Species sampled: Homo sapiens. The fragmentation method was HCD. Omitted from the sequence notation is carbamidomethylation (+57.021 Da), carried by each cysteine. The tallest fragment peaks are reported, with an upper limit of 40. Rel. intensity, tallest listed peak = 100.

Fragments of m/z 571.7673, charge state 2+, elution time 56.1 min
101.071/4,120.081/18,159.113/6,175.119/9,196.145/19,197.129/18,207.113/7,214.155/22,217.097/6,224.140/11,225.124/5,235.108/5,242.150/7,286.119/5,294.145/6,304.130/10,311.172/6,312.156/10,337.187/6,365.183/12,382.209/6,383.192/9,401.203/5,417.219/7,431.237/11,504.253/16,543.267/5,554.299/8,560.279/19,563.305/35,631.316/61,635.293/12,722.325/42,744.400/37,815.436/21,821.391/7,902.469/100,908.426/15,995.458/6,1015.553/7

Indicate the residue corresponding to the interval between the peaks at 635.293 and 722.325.
A residue mass of 87.032, that of serine (S), matches the observed gap of 87.032.

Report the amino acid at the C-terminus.
That is arginine (R).

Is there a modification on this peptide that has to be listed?
No modification to report.

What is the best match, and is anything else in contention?
  FSSVSMSGGAGR (0.99)

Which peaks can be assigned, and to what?
175.119 is y1; 417.219 is y5; 504.253 is y6; 635.293 is y7; 722.325 is y8; 821.391 is y9; 908.426 is y10; 995.458 is y11; 235.108 is b2; 217.097 is b2-H2O; 304.130 is b3-H2O; 207.113 is a2; 294.145 is a3; 120.081 is Imm-F
Probable co-eluting peptide: QLSALAEQQR/2 at m/z 572.31, with 242.150 is b2; 431.237 is y3; 560.279 is y4; 631.316 is y5; 744.400 is y6; 815.436 is y7; 902.469 is y8; 1015.553 is y9